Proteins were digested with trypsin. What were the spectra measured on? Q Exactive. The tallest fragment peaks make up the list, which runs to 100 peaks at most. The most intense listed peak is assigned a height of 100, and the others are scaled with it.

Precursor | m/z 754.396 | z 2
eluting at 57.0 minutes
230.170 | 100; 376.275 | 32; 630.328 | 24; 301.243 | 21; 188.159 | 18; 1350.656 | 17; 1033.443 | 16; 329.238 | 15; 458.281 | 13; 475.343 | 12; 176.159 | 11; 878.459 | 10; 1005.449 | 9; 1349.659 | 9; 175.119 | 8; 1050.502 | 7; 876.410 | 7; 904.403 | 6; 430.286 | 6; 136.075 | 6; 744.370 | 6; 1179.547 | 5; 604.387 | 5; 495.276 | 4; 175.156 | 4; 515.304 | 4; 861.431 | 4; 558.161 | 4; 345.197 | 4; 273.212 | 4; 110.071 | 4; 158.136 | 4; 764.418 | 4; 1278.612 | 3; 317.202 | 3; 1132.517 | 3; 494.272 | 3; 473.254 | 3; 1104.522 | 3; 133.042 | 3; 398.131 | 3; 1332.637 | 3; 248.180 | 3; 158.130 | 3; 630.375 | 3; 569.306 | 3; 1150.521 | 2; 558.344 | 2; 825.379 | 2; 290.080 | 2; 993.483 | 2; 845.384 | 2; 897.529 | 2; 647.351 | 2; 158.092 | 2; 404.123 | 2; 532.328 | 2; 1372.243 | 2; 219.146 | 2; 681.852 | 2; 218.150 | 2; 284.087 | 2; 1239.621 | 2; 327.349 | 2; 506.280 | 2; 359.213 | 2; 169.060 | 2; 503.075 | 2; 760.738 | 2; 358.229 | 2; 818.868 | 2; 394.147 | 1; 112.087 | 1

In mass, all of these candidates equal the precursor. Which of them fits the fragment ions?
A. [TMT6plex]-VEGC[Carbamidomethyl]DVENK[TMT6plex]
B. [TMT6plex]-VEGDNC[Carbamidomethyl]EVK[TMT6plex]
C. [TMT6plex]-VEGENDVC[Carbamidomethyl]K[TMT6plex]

Answer: B
Totals of matched b and y ions: 8 for A, 16 for B and 8 for C.

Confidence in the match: 99%
Marked peaks:
376.28: y1+ +K[TMT6plex]
475.34: y2+ +V
604.39: y3+ +E
764.42: y4+ +C[Carbamidomethyl]
878.46: y5+ +N
993.48: y6+ +D
1050.50: y7+ +G
1179.55: y8+ +E
329.24: b1+ +[TMT6plex]-V
458.28: b2+ +E
515.30: b3+ +G
630.33: b4+ +D
744.37: b5+ +N
904.40: b6+ +C[Carbamidomethyl]
1033.44: b7+ +E
1132.52: b8+ +V
861.43: y5-NH3+
301.24: a1+
430.29: a2+
876.41: a6+
1005.45: a7+
1104.52: a8+
290.08: internal C[Carbamidomethyl]E
404.12: internal NC[Carbamidomethyl]E
133.04: immonium C(cam)
230.17: whole tag